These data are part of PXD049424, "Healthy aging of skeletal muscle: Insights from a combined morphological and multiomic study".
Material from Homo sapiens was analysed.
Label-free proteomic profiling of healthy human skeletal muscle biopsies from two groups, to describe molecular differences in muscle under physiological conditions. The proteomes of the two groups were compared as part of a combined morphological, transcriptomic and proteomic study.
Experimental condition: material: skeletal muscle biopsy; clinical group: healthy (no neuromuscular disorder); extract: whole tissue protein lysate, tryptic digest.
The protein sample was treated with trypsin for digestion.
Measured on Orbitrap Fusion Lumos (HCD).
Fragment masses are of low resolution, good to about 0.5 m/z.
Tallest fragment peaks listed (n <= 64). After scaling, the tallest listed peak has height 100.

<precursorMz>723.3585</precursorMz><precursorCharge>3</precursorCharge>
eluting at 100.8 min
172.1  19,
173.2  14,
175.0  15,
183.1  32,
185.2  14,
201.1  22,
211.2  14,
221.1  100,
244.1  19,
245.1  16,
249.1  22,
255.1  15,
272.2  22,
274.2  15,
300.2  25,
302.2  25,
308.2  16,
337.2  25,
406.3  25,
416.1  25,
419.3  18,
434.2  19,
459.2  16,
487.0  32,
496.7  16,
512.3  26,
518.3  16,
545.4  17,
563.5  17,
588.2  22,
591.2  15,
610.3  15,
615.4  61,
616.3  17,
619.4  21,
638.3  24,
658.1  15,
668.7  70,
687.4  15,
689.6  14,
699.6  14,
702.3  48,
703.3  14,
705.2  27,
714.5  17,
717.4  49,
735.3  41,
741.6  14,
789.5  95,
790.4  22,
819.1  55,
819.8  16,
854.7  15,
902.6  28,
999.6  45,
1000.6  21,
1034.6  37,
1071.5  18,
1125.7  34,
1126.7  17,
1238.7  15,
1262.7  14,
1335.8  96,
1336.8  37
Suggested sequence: TFGGAPGFPLGS(ph)PLSSPVFPR
Conf.: probable
Modified residues: phosphorylation on S12
Precursor mass error: +1.5 ppm
Intensity explained: 51%
Bonds covered: 14 of 20
Source protein: Desmin (DES, P17661)
Residues the ladder does not order: T1-F2, G3-A5, P9-S12
Marked peaks: y1 175.0, a2 221.1, b2 249.1, y2 272.2, y5(2+) 308.2, a5 406.3, b5-H2O 416.1, y3 419.3, b5 434.2, y4 518.3, y11-H3PO4(2+) 563.5, b7 588.2, y5 615.4, y5+i 616.3, y12(2+) or y13-H3PO4(2+) 668.7, y6 702.3, y6+i 703.3, b8 735.3, y7 789.5, y7+i 790.4, y15(2+) 819.8, y17-H3PO4(2+) 854.7, y8 902.6, y9 999.6, y9+i 1000.6, b12-H3PO4 1071.5, y11-H3PO4 1125.7, y11-H3PO4+i 1126.7